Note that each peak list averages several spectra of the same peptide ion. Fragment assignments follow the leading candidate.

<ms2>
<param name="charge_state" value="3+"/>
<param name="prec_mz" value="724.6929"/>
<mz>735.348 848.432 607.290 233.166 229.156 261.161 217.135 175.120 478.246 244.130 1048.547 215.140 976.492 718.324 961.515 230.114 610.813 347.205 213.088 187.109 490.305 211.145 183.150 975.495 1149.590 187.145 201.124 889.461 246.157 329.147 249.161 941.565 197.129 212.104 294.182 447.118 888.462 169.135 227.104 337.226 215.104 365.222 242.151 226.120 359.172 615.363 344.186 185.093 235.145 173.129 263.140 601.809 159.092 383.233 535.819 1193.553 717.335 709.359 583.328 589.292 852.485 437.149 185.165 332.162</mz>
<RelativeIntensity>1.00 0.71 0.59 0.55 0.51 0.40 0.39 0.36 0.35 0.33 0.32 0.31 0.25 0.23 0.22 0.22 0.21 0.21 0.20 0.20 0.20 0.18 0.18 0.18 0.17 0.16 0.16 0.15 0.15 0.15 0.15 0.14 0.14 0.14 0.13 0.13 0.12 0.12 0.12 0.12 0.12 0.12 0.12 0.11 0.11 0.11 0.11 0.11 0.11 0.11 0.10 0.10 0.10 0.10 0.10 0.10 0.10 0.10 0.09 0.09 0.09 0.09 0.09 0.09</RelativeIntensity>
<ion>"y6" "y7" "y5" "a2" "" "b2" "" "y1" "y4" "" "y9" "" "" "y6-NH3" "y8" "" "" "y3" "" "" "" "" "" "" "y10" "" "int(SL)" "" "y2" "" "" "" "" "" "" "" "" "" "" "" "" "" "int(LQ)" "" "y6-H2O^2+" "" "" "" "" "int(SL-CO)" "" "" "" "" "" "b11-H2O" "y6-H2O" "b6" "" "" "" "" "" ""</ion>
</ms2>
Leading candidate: FLLDGYANETSLLQEMTAR
Chance of being right: 99%
Theoretical neutral mass: 2171.0569 Da
Protein's organism: Escherichia coli
Order taken from the database: F1-L2, L3-Y6, A7-E9

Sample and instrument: The biological source of the sample is Escherichia coli. The fragments were produced by HCD.